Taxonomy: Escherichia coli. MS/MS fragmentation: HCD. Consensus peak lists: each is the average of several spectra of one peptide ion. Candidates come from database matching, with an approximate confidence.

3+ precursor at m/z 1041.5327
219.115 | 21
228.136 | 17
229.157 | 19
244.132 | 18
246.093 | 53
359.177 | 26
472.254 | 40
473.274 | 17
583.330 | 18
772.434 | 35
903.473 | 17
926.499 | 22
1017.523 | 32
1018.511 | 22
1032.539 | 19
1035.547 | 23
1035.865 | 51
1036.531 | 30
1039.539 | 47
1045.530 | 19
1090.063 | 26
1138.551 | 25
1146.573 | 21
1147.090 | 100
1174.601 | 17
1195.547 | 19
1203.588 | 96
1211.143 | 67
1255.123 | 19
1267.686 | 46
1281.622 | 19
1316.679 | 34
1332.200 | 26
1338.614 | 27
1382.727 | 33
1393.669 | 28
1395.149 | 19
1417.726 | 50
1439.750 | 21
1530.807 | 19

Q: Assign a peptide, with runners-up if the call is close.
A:
1. MNLTELKNTPVSELITLGENMGLENLAR with a sodium ion in place of a proton (+21.982 Da) (unlocalised) - 99%

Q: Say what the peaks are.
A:
1147.090 y21++
1203.588 y11+
1211.143 y22++
246.093 b2+
1035.865 precursor-NH3+++
1417.726 y13+
1039.539 y19++
1267.686 y23++
772.434 y7+
1316.679 y12+
1017.523 y9+
1090.063 y20++
1332.200 y24++
359.177 b3+
1035.547 precursor-H2O+++
926.499 b8-H2O+
1018.511 y9+ iso1
1146.573 y10+
1045.530 b9+
1530.807 y14+
903.473 y8+
228.136 int NL

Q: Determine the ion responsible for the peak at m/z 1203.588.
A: What appears at m/z 1203.588 is y11+, namely the last 11 residues (GENMGLENLAR), charge 1+.

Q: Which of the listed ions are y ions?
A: y7, y8, y9, y10, y11, y12, y13, y14, y19, y20, y21, y22, y23 and y24.

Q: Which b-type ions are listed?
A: b2, b3 and b9.